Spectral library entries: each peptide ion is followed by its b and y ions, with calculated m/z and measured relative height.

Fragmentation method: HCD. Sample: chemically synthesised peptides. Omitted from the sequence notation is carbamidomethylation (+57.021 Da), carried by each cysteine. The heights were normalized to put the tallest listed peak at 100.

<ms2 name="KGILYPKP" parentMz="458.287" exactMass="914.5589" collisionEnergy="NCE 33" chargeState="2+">
<peak_mz>116.071 186.124 244.166 299.208 341.218 412.292 504.282 575.355 617.366 672.408 730.450 787.471 800.503</peak_mz>
<intensity>100 2 5 6 7 10 4 43 2 7 1 5 9</intensity>
<ann>"y1" "b2" "y2" "b3" "y3" "b4" "y4" "b5" "y5" "b6" "y6" "y7" "b7"</ann>
</ms2>

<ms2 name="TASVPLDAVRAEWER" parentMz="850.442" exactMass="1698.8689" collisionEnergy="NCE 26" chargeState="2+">
<peak_mz>175.119 260.124 490.241 508.767 671.349 684.356 690.321 720.883 764.399 1016.527 1210.643 1341.691 1525.765</peak_mz>
<intensity>33 3 25 100 30 17 5 4 12 28 15 5 14</intensity>
<ann>"y1" "b3" "y3" "y8++" "y11++" "b7" "y5" "y12++" "y13++" "y8" "b12" "y11" "b14"</ann>
</ms2>

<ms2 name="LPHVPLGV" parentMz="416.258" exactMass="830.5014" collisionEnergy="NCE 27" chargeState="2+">
<peak_mz>118.086 175.108 211.144 224.139 272.666 288.192 329.208 348.203 357.719 359.716 385.245 447.271 484.313 544.324 621.372 657.408 714.430 718.425</peak_mz>
<intensity>47 100 8 3 9 4 2 17 3 1 21 83 4 29 1 57 50 13</intensity>
<ann>"y1" "y2" "b2" "b4++" "b5++" "y3" "b6++" "b3" "b7++" "y7++" "y4" "b4" "y5" "b5" "y6" "b6" "b7" "y7"</ann>
</ms2>

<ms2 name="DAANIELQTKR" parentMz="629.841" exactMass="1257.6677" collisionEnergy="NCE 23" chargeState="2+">
<peak_mz>175.119 187.071 258.108 303.214 372.151 387.727 404.262 444.269 485.235 501.291 532.320 536.809 572.328 614.278 645.404 727.362 774.447 855.421 887.531 956.468 1001.574 1072.611 1084.563</peak_mz>
<intensity>14 32 24 4 45 2 13 5 29 49 20 72 51 9 40 5 100 3 40 3 30 9 2</intensity>
<ann>"y1" "b2" "b3" "y2" "b4" "y6++" "y3" "y7++" "b5" "y8++" "y4" "y9++" "y10++" "b6" "y5" "b7" "y6" "b8" "y7" "b9" "y8" "y9" "b10"</ann>
</ms2>

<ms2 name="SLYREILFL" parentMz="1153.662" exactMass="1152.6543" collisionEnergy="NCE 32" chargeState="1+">
<peak_mz>520.288 649.330 762.414 875.499 953.545 1022.567</peak_mz>
<intensity>84 57 44 44 27 100</intensity>
<ann>"b4" "b5" "b6" "b7" "y7" "b8"</ann>
</ms2>

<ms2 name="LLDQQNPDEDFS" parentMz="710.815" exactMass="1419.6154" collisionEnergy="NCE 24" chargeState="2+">
<peak_mz>106.050 227.175 253.118 342.202 368.145 470.261 598.320 612.215 709.268 712.362 809.415 823.310 924.442 1053.485 1168.512 1315.580</peak_mz>
<intensity>2 7 22 2 4 9 22 1 63 66 1 11 7 13 100 1</intensity>
<ann>"y1" "b2" "y2" "b3" "y3" "b4" "b5" "y5" "y6" "b6" "b7" "y7" "b8" "b9" "b10" "b11"</ann>
</ms2>

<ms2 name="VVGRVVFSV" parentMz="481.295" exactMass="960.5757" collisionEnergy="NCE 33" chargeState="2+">
<peak_mz>118.086 199.144 205.118 256.171 305.705 352.187 412.267 422.756 511.335 610.404 706.425 757.472 763.446 844.504 862.515</peak_mz>
<intensity>39 16 61 3 1 3 33 1 27 53 1 41 100 20 36</intensity>
<ann>"y1" "b2" "y2" "b5++" "b6++" "y3" "b4" "b8++" "b5" "b6" "y6" "b7" "y7" "b8" "y8"</ann>
</ms2>

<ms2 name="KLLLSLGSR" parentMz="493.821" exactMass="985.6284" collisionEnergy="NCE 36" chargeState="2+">
<peak_mz>175.119 242.186 262.151 319.172 355.270 432.257 468.354 519.289 632.373 745.457 858.541</peak_mz>
<intensity>9 7 1 6 7 8 3 39 54 100 55</intensity>
<ann>"y1" "b2" "y2" "y3" "b3" "y4" "b4" "y5" "y6" "y7" "y8"</ann>
</ms2>

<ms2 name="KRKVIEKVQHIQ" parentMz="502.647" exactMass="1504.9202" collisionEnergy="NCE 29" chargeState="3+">
<peak_mz>147.076 256.687 260.160 285.203 312.677 313.229 376.724 377.750 397.219 413.298 441.246 441.798 491.332 497.788 512.367 525.278 555.361 611.369 623.891 625.451 680.433 752.441 754.493 881.484 981.657 1109.715</peak_mz>
<intensity>71 2 28 2 2 11 7 15 8 1 4 27 15 2 5 7 8 2 100 7 78 8 12 4 1 1</intensity>
<ann>"y1" "b4++" "y2" "b2" "y5++" "b5++" "y6++" "b6++" "y3" "b3" "y7++" "b7++" "b8++" "y8++" "b4" "y4" "b9++" "y10++" "b10++" "b5" "b11++" "y6" "b6" "y7" "b8" "b9"</ann>
</ms2>

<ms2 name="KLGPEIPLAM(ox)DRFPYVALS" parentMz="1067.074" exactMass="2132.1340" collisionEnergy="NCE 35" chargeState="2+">
<peak_mz>219.134 242.186 299.208 525.303 638.387 649.356 735.440 748.384 796.424 848.524 872.958 919.561 922.492 952.525 958.011 1014.553 1066.597 1067.552 1214.587 1285.625 1495.761</peak_mz>
<intensity>11 22 27 43 100 8 5 3 7 7 6 6 10 44 16 8 19 47 10 4 32</intensity>
<ann>"y2" "b2" "b3" "b5" "b6" "y6" "b7" "y13++" "y7" "b8" "b15++" "b9" "b16++" "y8" "b17++" "b18++" "b10" "y9" "y10" "y11" "y13"</ann>
</ms2>

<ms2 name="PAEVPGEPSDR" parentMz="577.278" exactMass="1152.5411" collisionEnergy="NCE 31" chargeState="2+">
<peak_mz>169.097 175.119 298.140 379.177 397.208 428.712 474.231 494.261 660.295 680.325 757.348 856.416 985.458 1056.496</peak_mz>
<intensity>16 6 49 5 20 1 10 1 4 1 100 9 11 7</intensity>
<ann>"b2" "y1" "b3" "y7++" "b4" "y8++" "y4" "b5" "y6" "b7" "y7" "y8" "y9" "y10"</ann>
</ms2>

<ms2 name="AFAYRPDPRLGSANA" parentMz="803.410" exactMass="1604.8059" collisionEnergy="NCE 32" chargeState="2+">
<peak_mz>204.098 219.113 290.150 609.314 758.886 767.892 785.426 821.394 997.506 1387.708</peak_mz>
<intensity>1 3 3 4 1 6 100 89 3 1</intensity>
<ann>"y2" "b2" "b3" "b5" "b14++" "y14++" "y8" "b7" "y10" "y13"</ann>
</ms2>